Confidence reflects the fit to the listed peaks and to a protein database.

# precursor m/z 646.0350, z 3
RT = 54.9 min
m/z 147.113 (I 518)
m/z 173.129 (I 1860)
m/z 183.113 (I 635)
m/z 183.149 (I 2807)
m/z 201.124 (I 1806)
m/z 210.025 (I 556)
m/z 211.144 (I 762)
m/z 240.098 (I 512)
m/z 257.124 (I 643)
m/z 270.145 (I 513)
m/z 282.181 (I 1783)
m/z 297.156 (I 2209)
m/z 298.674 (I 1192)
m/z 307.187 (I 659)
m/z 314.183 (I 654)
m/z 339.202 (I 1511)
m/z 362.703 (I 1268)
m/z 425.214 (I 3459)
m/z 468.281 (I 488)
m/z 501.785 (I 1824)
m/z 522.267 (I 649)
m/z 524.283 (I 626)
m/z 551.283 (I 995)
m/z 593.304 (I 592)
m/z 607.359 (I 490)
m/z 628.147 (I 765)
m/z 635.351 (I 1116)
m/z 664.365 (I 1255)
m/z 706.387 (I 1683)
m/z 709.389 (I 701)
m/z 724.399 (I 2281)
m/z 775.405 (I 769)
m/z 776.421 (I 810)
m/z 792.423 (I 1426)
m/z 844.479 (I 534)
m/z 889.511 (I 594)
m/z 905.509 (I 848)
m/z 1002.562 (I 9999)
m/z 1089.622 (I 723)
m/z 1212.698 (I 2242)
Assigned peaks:
y1 +K: 147.11
y4 +EQF: 551.28
y5 +L: 664.37
y6 +Q: 792.42
y7 +L: 905.51
y8 +P: 1002.56
y8²⁺: 501.79
y10 +PL: 1212.70
b2 +IS: 201.12
b5 +VPA: 468.28
b7 +QQ: 724.40
y6-NH3: 775.41
b2-H2O: 183.11
b3-H2O: 282.18
b7-H2O: 706.39
a2: 173.13
internal PL-CO: 183.15
internal PL: 211.14
internal QQ: 257.12
internal PAQ: 297.16
internal QPL: 339.20
internal PAQQ: 425.21
internal PAQQP: 522.27
internal PAQQPL: 635.35
internal PLQLEQ: 709.39
Leading candidate: ISVPAQQPLPLQLEQFK 99%
Modified residues: none
Chemical formula: C90H146N22O25
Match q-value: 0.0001
Species: Synechocystis sp.
Residues whose order the peaks leave open: I1-S2, V3-A5, P8-L9, E14-F16

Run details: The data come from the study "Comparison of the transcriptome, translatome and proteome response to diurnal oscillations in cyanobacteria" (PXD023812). This one is from Synechocystis sp. PCC 6803 substr. GT-I. Proteins were cut into peptides with trypsin. Acquired on Q Exactive HF with HCD.